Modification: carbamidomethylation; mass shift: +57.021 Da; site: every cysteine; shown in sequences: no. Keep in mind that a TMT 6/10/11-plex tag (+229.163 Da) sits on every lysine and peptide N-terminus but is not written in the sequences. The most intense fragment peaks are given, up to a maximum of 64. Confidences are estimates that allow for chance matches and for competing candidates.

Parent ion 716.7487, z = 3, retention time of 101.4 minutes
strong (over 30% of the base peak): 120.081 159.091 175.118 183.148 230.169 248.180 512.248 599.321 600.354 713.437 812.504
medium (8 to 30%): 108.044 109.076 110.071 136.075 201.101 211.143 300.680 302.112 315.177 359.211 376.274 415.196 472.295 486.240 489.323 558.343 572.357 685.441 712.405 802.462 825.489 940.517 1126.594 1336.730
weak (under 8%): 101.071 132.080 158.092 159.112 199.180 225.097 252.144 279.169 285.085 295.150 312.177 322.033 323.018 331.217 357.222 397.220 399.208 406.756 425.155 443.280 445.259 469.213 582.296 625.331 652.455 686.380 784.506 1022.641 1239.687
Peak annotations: [(600.354, "b3"), (713.437, "b4"), (812.504, "b5"), (183.148, "internal PI-CO"), (159.091, "imm(W)"), (175.118, "y1"), (512.248, "internal PIWD"), (599.321, "y5"), (230.169, "intact tag"), (712.405, "y6"), (1126.594, "y9"), (211.143, "internal PI"), (486.240, "y4"), (1336.730, "y11"), (472.295, "b2"), (940.517, "y8"), (110.071, "imm(H)"), (825.489, "y7"), (359.211, "b1"), (302.112, "internal WD"), (685.441, "a4"), (415.196, "internal IWD"), (572.357, "a3"), (312.177, "y2"), (399.208, "y3"), (1022.641, "b7"), (784.506, "a5"), (1239.687, "y10"), (397.220, "internal PIW"), (101.071, "imm(Q)"), (158.092, "y1-NH3"), (331.217, "a1"), (582.296, "y5-NH3"), (295.150, "y2-NH3"), (625.331, "internal PIWDI"), (469.213, "y4-NH3"), (225.097, "internal SH")]
Ranking: {"ELQLVPIWDIILSSHR": 0.99}
Modifications: only the fixed ones
Molecular formula: C97[13C]4H163N24[15N]O26
Calculated monoisotopic mass: 2147.2306 Da
Precursor error: -2.9 ppm
Intensity explained: 74%
Backbone bonds with an ion: 15 of 15
Precursor neutral mass: 2147.224 Da

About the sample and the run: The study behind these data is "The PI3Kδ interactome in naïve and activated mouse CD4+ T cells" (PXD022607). The sample material stems from Mus musculus. Recorded for this sample: material: CD4+ T cell blasts; extract: streptavidin affinity purification; mixed: p110δ-AviTag vs control pull-down, unstimulated vs TCR-stimulated. Digested with trypsin. Precursors were fragmented using HCD; instrument: Q Exactive Plus.